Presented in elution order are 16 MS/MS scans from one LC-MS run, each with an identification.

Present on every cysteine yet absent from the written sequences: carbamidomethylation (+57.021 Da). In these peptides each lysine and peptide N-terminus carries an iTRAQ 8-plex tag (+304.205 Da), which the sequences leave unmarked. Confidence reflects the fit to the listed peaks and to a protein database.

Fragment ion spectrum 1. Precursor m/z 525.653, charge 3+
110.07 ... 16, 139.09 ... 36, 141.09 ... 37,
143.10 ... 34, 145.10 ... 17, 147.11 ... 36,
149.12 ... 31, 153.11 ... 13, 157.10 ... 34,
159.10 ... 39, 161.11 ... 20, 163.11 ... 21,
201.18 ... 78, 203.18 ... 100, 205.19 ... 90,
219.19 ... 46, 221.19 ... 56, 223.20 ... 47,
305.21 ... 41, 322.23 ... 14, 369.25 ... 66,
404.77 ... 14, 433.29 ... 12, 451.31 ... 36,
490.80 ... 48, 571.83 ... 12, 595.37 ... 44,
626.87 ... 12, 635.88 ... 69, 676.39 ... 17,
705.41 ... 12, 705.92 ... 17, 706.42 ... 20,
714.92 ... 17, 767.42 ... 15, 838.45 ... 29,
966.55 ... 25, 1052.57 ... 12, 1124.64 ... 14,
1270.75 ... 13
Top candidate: KAGDGSK
Confidence: high, 99%
Modifications: only the fixed ones
Calculated monoisotopic mass: 1573.9556 Da
Ions assigned: 305.21 -> whole tag, 369.25 -> b1^2, 404.77 -> b2^2, 433.29 -> b3^2, 451.31 -> y1, 490.80 -> b4^2, 595.37 -> y3, 767.42 -> y5, 838.45 -> y6, 1124.64 -> b6

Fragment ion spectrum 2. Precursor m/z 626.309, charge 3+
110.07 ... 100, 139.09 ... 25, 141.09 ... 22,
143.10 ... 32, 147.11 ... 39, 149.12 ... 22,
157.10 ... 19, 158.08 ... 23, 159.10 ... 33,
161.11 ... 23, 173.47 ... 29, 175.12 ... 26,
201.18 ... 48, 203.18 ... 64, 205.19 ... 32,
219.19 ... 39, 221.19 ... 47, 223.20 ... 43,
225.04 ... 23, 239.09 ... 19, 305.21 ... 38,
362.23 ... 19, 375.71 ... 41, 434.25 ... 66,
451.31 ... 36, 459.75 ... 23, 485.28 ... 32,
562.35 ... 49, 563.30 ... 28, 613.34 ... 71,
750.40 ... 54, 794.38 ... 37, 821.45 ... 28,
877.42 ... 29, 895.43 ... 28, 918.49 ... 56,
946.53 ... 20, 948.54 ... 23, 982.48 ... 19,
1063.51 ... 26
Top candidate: EESSGTPAHQM(ox)NLR
Confidence: fairly high, 90%
Modifications: oxidation on M11
Calculated monoisotopic mass: 1875.9052 Da
Ions assigned: 110.07 -> imm H, 175.12 -> y1, 434.25 -> b1, 485.28 -> y4-64, 563.30 -> b2, 613.34 -> y5-64, 750.40 -> y6-64, 794.38 -> b5, 877.42 -> b6-18, 895.43 -> b6, 918.49 -> y8-64, 982.48 -> y8, 1063.51 -> b8

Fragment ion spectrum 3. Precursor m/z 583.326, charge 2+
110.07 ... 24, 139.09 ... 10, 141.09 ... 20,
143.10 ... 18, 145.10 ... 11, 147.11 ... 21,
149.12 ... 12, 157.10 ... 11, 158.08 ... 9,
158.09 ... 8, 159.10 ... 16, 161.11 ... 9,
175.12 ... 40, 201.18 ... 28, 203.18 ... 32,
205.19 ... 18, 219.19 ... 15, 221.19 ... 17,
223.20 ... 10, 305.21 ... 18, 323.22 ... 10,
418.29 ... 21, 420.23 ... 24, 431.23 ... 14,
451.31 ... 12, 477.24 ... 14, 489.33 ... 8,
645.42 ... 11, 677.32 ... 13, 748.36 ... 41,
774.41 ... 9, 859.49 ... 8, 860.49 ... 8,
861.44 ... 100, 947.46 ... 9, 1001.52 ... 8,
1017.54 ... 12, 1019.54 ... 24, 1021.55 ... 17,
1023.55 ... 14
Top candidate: IAAEQSSR
Confidence: fairly high, 95%
Modifications: only the fixed ones
Calculated monoisotopic mass: 1164.6406 Da
Ions assigned: 158.09 -> y1-17, 175.12 -> y1, 418.29 -> b1, 477.24 -> y4, 489.33 -> b2, 677.32 -> y6, 748.36 -> y7

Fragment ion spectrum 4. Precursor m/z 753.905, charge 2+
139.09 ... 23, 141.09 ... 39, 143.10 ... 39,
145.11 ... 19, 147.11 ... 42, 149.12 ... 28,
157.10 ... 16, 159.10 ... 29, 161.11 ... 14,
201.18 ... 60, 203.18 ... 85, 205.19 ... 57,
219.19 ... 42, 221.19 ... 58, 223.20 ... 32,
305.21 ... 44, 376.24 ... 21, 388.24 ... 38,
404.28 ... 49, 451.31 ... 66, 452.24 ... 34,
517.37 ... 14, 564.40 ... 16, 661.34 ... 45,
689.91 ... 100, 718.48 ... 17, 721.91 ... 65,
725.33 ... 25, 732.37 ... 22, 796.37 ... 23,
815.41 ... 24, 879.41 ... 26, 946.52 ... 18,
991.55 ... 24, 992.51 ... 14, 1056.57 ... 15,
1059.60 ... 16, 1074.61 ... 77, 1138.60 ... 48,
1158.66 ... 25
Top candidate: M(ox)SADAM(ox)LK
Confidence: fairly high, 90%
Modifications: oxidation on M1 and oxidation on M6
Calculated monoisotopic mass: 1505.8043 Da
Ions assigned: 305.21 -> whole tag, 451.31 -> y1, 452.24 -> b1, 564.40 -> y2, 661.34 -> b4-64, 721.91 -> p-64^2, 725.33 -> b4, 732.37 -> b5-64, 796.37 -> b5, 879.41 -> b6-64

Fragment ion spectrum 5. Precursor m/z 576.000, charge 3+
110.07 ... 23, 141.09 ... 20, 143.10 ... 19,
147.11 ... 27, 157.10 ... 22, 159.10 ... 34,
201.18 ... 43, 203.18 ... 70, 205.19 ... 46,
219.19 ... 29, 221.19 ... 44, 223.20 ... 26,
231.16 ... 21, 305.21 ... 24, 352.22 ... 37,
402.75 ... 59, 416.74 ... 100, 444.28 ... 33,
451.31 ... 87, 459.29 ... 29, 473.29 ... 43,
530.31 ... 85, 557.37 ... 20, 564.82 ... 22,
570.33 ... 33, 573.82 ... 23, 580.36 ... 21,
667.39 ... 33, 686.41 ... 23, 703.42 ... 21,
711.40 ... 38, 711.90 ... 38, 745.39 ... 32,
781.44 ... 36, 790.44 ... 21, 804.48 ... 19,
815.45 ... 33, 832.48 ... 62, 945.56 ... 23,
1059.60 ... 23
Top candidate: RIEELNSEK
Confidence: high, 99%
Modifications: only the fixed ones
Calculated monoisotopic mass: 1724.9882 Da
Ions assigned: 231.16 -> b1^2, 352.22 -> b3^2, 416.74 -> b4^2, 451.31 -> y1, 473.29 -> b5^2, 530.31 -> b6^2, 557.37 -> b2-17, 564.82 -> b7-18^2, 570.33 -> p-17^3, 573.82 -> b7^2, 580.36 -> y2, 667.39 -> y3, 686.41 -> b3-17, 781.44 -> y4, 804.48 -> a4, 815.45 -> b4-17, 832.48 -> b4, 945.56 -> b5, 1059.60 -> b6

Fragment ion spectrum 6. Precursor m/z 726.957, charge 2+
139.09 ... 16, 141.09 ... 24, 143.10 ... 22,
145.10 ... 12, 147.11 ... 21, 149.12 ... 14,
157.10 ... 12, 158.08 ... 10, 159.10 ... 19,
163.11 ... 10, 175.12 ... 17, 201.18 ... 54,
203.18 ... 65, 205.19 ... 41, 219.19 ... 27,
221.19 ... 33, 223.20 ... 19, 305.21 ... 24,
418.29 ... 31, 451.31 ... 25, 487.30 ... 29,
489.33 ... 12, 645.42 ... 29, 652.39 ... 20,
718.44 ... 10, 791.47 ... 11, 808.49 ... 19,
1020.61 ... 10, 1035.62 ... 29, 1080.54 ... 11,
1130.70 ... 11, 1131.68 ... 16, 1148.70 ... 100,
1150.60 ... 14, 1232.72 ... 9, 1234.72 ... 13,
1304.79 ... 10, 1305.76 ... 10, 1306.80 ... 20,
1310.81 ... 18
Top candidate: LAYRPPK
Confidence: fairly high, 95%
Modifications: only the fixed ones
Calculated monoisotopic mass: 1451.9074 Da
Ions assigned: 418.29 -> b1, 451.31 -> y1, 489.33 -> b2, 645.42 -> y3, 652.39 -> b3, 718.44 -> p-17^2, 791.47 -> b4-17, 808.49 -> b4, 1035.62 -> y6

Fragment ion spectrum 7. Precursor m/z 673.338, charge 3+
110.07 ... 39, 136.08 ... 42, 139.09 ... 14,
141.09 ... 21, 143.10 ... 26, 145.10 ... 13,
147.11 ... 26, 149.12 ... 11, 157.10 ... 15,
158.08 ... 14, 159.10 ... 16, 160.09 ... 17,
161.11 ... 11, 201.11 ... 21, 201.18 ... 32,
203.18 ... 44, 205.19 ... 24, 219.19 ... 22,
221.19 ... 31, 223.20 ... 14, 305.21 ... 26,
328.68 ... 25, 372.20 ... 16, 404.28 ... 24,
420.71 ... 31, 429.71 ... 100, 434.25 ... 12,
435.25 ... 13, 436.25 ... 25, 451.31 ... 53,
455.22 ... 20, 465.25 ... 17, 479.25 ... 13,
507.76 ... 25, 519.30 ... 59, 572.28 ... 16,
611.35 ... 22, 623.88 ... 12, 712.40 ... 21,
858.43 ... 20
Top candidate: VDHSDVGEYTCK
Confidence: high, 99%
Modifications: only the fixed ones
Calculated monoisotopic mass: 2017.0036 Da
Ions assigned: 110.07 -> imm H, 136.08 -> imm Y, 157.10 -> int. VG, 328.68 -> b3^2, 372.20 -> b4^2, 404.28 -> b1, 420.71 -> b5-18^2, 429.71 -> b5^2, 451.31 -> y1, 479.25 -> b6^2, 507.76 -> b7^2, 519.30 -> b2, 572.28 -> b8^2, 611.35 -> y2, 712.40 -> y3, 858.43 -> b5

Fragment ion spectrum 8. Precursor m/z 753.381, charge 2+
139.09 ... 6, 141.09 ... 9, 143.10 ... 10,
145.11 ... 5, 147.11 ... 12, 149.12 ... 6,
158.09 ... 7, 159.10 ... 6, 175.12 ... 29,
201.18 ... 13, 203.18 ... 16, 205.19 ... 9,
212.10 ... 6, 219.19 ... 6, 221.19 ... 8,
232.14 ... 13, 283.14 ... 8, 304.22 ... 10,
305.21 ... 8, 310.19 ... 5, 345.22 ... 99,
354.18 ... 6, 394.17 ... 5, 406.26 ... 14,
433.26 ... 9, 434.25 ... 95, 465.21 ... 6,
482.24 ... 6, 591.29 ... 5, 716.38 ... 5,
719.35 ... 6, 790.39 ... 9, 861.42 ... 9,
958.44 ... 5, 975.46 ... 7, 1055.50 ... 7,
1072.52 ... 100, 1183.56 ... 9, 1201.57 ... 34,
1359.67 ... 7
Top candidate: EPNAAQMDGLR
Confidence: high, 99%
Modifications: only the fixed ones
Calculated monoisotopic mass: 1504.7611 Da
Ions assigned: 158.09 -> y1-17, 175.12 -> y1, 212.10 -> int. PN, 283.14 -> int. PNA, 345.22 -> y3, 354.18 -> int. PNAA, 434.25 -> b1, 482.24 -> int. PNAAQ, 591.29 -> y5, 716.38 -> b4, 719.35 -> y6, 790.39 -> y7, 861.42 -> y8, 958.44 -> y9-17, 975.46 -> y9, 1055.50 -> y10-17, 1072.52 -> y10

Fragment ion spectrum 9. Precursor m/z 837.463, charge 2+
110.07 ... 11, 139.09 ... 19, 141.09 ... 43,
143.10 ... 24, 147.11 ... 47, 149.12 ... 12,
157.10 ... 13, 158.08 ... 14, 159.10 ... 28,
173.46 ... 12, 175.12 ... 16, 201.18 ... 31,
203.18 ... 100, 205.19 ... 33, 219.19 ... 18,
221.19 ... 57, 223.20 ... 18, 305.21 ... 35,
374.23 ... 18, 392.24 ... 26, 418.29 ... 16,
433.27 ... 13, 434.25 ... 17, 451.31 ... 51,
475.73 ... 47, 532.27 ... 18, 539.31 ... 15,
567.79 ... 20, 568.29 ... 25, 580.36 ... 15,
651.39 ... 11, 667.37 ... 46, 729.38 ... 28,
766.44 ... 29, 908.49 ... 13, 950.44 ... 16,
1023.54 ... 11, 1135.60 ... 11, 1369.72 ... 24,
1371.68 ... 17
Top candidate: SFQVAGEAEK
Confidence: high, 99%
Modifications: only the fixed ones
Calculated monoisotopic mass: 1672.9246 Da
Ions assigned: 305.21 -> whole tag, 392.24 -> b1, 451.31 -> y1, 539.31 -> b2, 580.36 -> y2, 651.39 -> y3, 667.37 -> b3, 766.44 -> b4, 908.49 -> y6, 1023.54 -> b7, 1135.60 -> y8

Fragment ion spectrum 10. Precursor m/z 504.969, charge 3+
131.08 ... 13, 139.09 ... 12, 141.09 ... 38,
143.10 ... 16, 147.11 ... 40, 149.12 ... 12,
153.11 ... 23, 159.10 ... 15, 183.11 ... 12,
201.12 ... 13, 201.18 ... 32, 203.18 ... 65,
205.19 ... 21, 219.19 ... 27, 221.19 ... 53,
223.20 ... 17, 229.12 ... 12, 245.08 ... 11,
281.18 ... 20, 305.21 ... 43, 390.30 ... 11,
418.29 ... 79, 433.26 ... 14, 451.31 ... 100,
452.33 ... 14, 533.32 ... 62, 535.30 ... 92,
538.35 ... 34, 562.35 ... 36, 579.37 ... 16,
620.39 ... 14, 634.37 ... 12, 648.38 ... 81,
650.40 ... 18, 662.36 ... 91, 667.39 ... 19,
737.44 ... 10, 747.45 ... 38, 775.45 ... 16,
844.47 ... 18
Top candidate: TEIVVESK
Confidence: high, 98%
Modifications: only the fixed ones
Calculated monoisotopic mass: 1511.9020 Da
Ions assigned: 433.26 -> y5^2, 451.31 -> y1, 535.30 -> b2, 538.35 -> y2, 620.39 -> a3, 648.38 -> b3, 667.39 -> y3, 747.45 -> b4

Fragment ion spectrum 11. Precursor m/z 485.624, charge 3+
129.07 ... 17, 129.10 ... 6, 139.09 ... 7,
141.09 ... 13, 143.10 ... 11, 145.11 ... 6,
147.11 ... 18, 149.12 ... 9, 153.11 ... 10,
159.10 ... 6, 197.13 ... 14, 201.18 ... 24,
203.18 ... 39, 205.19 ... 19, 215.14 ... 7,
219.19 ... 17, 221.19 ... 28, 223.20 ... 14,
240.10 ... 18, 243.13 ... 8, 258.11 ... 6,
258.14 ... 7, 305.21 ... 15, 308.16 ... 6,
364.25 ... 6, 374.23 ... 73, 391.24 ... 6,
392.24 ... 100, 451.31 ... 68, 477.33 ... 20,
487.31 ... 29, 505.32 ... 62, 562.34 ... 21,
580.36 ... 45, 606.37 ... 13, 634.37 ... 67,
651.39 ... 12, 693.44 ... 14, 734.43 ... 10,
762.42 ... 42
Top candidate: SIEQLEK
Confidence: high, 98%
Modifications: only the fixed ones
Calculated monoisotopic mass: 1453.8602 Da
Ions assigned: 215.14 -> int. IE-28, 240.10 -> int. EQ-18, 243.13 -> int. IE, 258.11 -> int. EQ, 364.25 -> a1, 392.24 -> b1, 451.31 -> y1, 477.33 -> a2, 487.31 -> b2-18, 505.32 -> b2, 562.34 -> y2-18, 580.36 -> y2, 606.37 -> a3, 634.37 -> b3, 693.44 -> y3, 734.43 -> a4, 762.42 -> b4

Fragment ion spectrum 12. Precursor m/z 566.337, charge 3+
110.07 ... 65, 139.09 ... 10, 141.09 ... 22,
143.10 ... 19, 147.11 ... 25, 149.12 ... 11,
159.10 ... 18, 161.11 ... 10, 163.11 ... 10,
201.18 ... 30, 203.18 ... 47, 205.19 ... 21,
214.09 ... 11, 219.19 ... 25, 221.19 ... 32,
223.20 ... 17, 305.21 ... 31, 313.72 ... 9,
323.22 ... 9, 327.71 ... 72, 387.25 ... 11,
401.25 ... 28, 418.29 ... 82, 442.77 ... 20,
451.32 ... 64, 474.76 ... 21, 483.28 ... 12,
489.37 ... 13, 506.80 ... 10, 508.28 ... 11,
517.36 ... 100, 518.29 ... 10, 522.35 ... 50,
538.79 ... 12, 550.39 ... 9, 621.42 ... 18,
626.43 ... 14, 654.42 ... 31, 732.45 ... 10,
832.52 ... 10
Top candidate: LVHFM(ox)QVAK
Confidence: high, 99%
Modifications: oxidation on M5
Calculated monoisotopic mass: 1695.9956 Da
Ions assigned: 110.07 -> imm H, 327.71 -> b3^2, 401.25 -> b4^2, 418.29 -> b1, 451.32 -> y1, 474.76 -> b5^2, 489.37 -> a2, 517.36 -> b2, 522.35 -> y2, 538.79 -> b6^2, 621.42 -> y3, 626.43 -> a3, 654.42 -> b3, 732.45 -> y4-17, 832.52 -> y5-64

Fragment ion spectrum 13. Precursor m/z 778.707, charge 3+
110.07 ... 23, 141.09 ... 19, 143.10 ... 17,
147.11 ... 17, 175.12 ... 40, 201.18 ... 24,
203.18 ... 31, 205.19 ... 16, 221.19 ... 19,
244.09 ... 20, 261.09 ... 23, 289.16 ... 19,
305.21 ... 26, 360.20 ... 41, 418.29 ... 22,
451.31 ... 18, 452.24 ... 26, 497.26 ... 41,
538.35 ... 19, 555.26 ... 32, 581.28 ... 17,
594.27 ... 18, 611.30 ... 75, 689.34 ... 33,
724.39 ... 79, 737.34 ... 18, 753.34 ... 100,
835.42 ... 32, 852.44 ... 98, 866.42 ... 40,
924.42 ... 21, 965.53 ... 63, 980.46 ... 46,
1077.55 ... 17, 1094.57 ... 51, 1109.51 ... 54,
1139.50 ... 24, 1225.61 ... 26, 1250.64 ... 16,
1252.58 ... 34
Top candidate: M(ox)EGDLNEMEIQLNHANR
Confidence: high, 99%
Modifications: oxidation on M1
Calculated monoisotopic mass: 2333.1047 Da
Ions assigned: 110.07 -> imm H, 175.12 -> y1, 244.09 -> int. NE, 261.09 -> int. EM, 289.16 -> y2, 360.20 -> y3, 452.24 -> b1, 497.26 -> y4, 581.28 -> b2, 594.27 -> y5-17, 611.30 -> y5, 689.34 -> b4-64, 724.39 -> y6, 753.34 -> b4, 835.42 -> y7-17, 852.44 -> y7, 866.42 -> b5, 965.53 -> y8, 980.46 -> b6, 1077.55 -> y9-17, 1094.57 -> y9, 1109.51 -> b7, 1225.61 -> y10

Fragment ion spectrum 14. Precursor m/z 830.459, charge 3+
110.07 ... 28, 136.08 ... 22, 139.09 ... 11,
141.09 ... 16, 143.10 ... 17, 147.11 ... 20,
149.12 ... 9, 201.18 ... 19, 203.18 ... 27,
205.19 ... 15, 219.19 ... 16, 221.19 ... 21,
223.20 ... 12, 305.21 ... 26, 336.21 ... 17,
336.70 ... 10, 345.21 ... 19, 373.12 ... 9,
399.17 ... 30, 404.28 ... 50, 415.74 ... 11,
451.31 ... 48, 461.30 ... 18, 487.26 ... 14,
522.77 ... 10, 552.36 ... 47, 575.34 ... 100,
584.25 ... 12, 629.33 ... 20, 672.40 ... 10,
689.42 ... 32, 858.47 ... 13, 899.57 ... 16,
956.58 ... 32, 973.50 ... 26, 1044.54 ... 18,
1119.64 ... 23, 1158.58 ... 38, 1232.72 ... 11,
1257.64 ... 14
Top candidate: VGNPWDANVLYGPLHTK
Confidence: high, 99%
Modifications: only the fixed ones
Calculated monoisotopic mass: 2488.3688 Da
Ions assigned: 110.07 -> imm H, 136.08 -> imm Y, 336.21 -> y3-18^2, 336.70 -> y3-17^2, 345.21 -> y3^2, 399.17 -> int. PWD, 404.28 -> b1, 451.31 -> y1, 461.30 -> b2, 552.36 -> y2, 575.34 -> b3, 584.25 -> int. PWDAN, 672.40 -> b4, 689.42 -> y3, 858.47 -> b5, 956.58 -> y6, 973.50 -> b6, 1044.54 -> b7, 1119.64 -> y7, 1158.58 -> b8, 1232.72 -> y8, 1257.64 -> b9

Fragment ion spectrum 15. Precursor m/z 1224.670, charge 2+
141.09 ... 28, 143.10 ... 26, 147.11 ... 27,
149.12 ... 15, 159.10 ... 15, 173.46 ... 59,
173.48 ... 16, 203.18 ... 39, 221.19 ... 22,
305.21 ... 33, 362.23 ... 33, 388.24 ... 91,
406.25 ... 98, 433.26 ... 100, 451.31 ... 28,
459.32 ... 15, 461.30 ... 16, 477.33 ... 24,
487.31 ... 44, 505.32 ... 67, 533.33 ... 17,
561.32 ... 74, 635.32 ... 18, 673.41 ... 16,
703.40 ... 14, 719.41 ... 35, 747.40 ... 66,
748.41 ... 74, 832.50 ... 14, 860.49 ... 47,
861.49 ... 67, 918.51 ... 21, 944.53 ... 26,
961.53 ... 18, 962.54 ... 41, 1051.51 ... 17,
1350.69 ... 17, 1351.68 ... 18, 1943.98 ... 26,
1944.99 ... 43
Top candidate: TVPAPTNLWISEVTPESFR
Confidence: fairly high, 90%
Modifications: only the fixed ones
Calculated monoisotopic mass: 2447.3003 Da
Ions assigned: 305.21 -> whole tag, 406.25 -> b1, 477.33 -> a2, 487.31 -> b2-18, 505.32 -> b2, 635.32 -> y5, 673.41 -> b4, 1051.51 -> y9, 1350.69 -> y11, 1351.68 -> y11 iso1, 1943.98 -> y17, 1944.99 -> y17 iso1

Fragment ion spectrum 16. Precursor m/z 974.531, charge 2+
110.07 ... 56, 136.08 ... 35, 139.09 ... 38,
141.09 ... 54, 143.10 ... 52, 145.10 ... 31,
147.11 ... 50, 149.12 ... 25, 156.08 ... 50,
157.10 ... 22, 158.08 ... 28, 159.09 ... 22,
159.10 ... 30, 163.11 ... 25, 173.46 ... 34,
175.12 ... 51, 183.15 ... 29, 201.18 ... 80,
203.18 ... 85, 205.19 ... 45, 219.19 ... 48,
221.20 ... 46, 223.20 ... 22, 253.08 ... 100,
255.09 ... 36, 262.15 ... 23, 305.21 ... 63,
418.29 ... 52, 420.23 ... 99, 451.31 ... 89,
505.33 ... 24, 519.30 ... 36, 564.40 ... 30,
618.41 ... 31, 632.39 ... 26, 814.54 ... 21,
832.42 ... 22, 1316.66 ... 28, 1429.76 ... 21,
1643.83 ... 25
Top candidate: DVLLELEEQLAESR
Confidence: fairly high, 90%
Modifications: only the fixed ones
Calculated monoisotopic mass: 1947.0467 Da
Ions assigned: 175.12 -> y1, 262.15 -> y2, 420.23 -> b1, 519.30 -> b2, 632.39 -> b3, 832.42 -> y7, 1316.66 -> y11, 1429.76 -> y12

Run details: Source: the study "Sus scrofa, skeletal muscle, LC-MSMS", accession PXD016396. Sample origin: Sus scrofa domesticus. The sample: run type: fraction series; strain: Duroc x Landrace x Large White crossbred; material: longissimus dorsi skeletal muscle; multiplexed diets: control (1.31% lysine), lysine deficiency (0.83% lysine), lysine rescue, pooled reference; fraction: 8. enzyme=trypsin. Acquisition: HCD on Orbitrap Fusion.